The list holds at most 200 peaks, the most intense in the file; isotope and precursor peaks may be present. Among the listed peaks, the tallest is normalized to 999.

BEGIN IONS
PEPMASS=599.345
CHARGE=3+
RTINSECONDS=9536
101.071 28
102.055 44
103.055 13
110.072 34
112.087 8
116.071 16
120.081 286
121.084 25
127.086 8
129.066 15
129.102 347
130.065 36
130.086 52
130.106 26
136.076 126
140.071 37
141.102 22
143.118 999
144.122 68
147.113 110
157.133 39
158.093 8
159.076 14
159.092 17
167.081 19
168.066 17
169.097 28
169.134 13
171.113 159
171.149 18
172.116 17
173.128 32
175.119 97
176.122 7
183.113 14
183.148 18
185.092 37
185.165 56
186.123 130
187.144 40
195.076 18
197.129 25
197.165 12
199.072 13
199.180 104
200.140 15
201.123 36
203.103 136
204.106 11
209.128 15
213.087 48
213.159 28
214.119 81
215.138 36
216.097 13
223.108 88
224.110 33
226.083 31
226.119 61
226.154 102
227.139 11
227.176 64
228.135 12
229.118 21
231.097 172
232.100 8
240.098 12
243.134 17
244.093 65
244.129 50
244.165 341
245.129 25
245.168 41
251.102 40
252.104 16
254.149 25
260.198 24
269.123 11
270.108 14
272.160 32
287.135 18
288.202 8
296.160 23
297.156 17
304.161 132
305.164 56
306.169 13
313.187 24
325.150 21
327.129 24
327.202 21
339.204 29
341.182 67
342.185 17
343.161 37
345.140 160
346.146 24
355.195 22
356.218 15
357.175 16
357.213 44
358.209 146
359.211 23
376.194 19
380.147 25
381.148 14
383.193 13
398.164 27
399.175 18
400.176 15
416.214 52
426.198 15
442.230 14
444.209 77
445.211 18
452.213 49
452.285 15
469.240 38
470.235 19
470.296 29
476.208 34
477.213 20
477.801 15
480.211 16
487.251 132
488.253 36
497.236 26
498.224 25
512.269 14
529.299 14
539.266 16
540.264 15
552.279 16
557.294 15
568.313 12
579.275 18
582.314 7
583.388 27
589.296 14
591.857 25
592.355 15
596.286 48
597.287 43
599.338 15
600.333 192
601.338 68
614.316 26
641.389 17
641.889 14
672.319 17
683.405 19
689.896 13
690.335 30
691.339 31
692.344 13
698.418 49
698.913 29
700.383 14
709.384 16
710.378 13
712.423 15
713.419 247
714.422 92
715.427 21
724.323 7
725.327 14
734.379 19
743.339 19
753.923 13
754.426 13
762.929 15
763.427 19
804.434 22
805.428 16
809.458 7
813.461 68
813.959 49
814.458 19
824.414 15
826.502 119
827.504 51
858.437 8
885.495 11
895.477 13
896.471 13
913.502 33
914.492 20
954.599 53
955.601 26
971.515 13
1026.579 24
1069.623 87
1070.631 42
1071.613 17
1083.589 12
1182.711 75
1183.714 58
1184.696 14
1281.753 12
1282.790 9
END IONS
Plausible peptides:
* GITENVLDKILIENPK (prob. 0.99)
Modified residues: none
Calculated monoisotopic mass: 1795.0091 Da
Matched intensity: 66%
From protein: N-acetyltaurine hydrolase (PTER, Q96BW5)
Position in protein: 328-343
Measured neutral mass: 1795.013 Da
Order taken from the database: G1-I2
Peak annotations: imm(E) 102.055 | y1-H2O 129.102 | y1-NH3 130.086 | y1-H2O 13C 130.106 | a2 143.118 | a2 13C 144.122 | y1 147.113 | b2 171.113 | b2 13C 172.116 | int VL-CO 185.165 | int NV-CO 186.123 | int IT-CO 187.144 | int IT-H2O 197.129 | int IL-CO 199.180 | int LD-CO 201.123 | int TE-CO 203.103 | int TE-CO 13C 204.106 | int TE-H2O 213.087 | int VL 213.159 | int NV 214.119 | int IT 215.138 | int EN-CO 216.097 | int EN-H2O 226.083 | y2-H2O 226.154 | y2-NH3 227.139 | int IL 227.176 | int LD 229.118 | int TE 231.097 | int TE 13C 232.100 | int IE 243.134 | int EN 244.093 | y4^2 244.129 | y2 244.165 | y2 13C 245.168 | b3-H2O 254.149 | b3 272.160 | int ENV-H2O 325.150 | int TEN-H2O 327.129 | int NVL 327.202 | y3-NH3 341.182 | y3-NH3 13C 342.185 | int ENV 343.161 | int TEN 345.140 | int TEN 13C 346.146 | int LIE 356.218 | int IEN 357.175 | y6^2 357.213 | y3 358.209 | y3 13C 359.211 | b4-H2O 383.193 | int NVLD 442.230 | int TENV 444.209 | int TENV 13C 445.211 | y4-H2O 469.240 | int LDKI 470.296 | y8^2 477.801 | y4 487.251 | y4 13C 488.253 | b5-H2O 497.236 | b5-NH3 498.224 | y10^2 591.857 | y10^2 13C 592.355 | b6 614.316 | y11^2 641.389 | y11^2 13C 641.889 | y12-NH3^2 689.896 | y12^2 698.418 | y12^2 13C 698.913 | b7-H2O 709.384 | b7-NH3 710.378 | y6 713.419 | y6 13C 714.422 | y6 13C2 715.427 | y13-H2O^2 753.923 | y13-NH3^2 754.426 | y13^2 762.929 | y13^2 13C 763.427 | y14^2 813.461 | y14^2 13C 813.959 | y14^2 13C2 814.458 | b8-H2O 824.414 | y7 826.502 | y7 13C 827.504 | y8 954.599 | y8 13C 955.601 | y9 1069.623 | y9 13C 1070.631 | y10 1182.711 | y10 13C 1183.714

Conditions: This one is from Homo sapiens. The study maps proteome changes in primary human peripheral blood mononuclear cells after inflammatory stimulation and after additional treatment with the anti-inflammatory drug dexamethasone. This dataset holds only the cytoplasmic protein fractions of stimulated, dexamethasone-treated cells from three donors, each measured in several runs. Sample conditions: material: peripheral blood mononuclear cells; treatment: inflammatory stimulation plus dexamethasone; extract: cytoplasmic proteins. Cleaved with trypsin. Fragmentation technique: HCD.